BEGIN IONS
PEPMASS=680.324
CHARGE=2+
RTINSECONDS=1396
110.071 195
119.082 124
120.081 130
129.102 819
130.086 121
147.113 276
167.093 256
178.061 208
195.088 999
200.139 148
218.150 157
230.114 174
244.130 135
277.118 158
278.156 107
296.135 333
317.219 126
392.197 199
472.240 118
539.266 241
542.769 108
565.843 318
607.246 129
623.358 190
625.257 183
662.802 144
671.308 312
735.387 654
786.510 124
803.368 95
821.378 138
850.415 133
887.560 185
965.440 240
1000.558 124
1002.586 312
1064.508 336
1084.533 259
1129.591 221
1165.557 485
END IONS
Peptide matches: {"GHTVDDPVFNMK": "99%"}
Monoisotopic mass: 1358.6289 Da | Share of listed intensity explained: 62% | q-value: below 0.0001 | Protein match: Cytochrome c biogenesis protein, transmembrane region (Celly_2584, F0RIQ7) | Residues: 87-98 | Organism: Cellulophaga lytica | Measured neutral mass: 1358.633 Da
Ions assigned: 147.11 = y1+; 278.16 = y2+; 392.20 = y3+; 539.27 = y4+; 735.39 = y6+; 850.42 = y7+; 965.44 = y8+; 1064.51 = y9+; 1165.56 = y10+; 195.09 = b2+; 296.14 = b3+; 625.26 = b6+; 821.38 = b8+; 129.10 = y1-H2O+; 130.09 = y1-NH3+; 607.25 = b6-H2O+; 803.37 = b8-H2O+; 167.09 = a2+; 110.07 = immonium H; 120.08 = immonium F
Further peaks fit a co-eluting peptide: IDKDTSGLLVVAK (2+, m/z 679.90): 218.15 = y2+; 317.22 = y3+; 472.24 = b4+; 786.51 = y8+; 887.56 = y9+; 1002.59 = y10+

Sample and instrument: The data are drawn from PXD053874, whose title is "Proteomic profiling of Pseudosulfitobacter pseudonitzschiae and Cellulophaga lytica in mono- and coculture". The study covers Cellulophaga lytica and Pseudosulfitobacter pseudonitzschiae. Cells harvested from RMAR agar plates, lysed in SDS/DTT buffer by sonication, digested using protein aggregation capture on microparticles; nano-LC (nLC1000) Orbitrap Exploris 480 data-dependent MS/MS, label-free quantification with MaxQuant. Proteolytic enzyme: trypsin. Fragment spectra were generated by HCD and measured on Orbitrap Exploris 480.